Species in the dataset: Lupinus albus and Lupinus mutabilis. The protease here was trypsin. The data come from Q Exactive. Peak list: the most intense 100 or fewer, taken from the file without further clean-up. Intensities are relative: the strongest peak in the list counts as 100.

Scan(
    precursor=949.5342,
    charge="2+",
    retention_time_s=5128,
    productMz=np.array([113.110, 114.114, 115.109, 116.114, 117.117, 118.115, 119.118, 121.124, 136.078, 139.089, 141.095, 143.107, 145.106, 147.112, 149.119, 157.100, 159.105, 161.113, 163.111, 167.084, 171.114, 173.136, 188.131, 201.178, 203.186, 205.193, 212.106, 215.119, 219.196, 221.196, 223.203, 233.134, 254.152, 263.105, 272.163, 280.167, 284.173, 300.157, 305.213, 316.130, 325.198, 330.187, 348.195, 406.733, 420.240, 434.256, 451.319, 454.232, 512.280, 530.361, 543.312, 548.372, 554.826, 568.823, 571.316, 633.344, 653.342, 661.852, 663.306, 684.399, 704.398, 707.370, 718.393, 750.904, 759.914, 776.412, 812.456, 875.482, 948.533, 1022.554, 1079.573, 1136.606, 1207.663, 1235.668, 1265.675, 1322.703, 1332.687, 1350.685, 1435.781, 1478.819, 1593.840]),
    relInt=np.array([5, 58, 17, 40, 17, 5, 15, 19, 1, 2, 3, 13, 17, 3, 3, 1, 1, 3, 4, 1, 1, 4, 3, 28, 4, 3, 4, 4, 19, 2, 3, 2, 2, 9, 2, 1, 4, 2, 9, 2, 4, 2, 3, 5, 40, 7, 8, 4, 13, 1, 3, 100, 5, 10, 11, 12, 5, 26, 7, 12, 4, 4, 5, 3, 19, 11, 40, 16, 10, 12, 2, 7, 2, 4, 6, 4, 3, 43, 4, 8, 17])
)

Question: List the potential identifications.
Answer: [iTRAQ8plex]-N[Deamidated]GGELVFGGVDPK[iTRAQ8plex]
ID confidence: very high

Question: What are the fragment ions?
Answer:
mz,ion
113.110,tag reporter
114.114,tag reporter
115.109,tag reporter
116.114,tag reporter
117.117,tag reporter
118.115,tag reporter
119.118,tag reporter
300.157,GEL internal
305.213,intact tag
420.240,b1
451.319,y1
530.361,y2-H2O
548.372,y2
776.412,b5
875.482,b6
1022.554,b7
1079.573,b8
1136.606,b9
1207.663,a10
1235.668,b10
1322.703,a11
1332.687,b11-H2O
1350.685,b11
1478.819,y12

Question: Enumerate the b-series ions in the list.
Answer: b1, b5, b6, b7, b8, b9, b10 and b11.

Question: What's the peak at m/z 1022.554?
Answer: m/z 1022.554 is identified as b7, representing the first 7 residues (NGGELVF), charge 1+.

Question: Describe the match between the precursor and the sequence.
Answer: With a calculated m/z of 949.5276, the error comes to +6.9 ppm.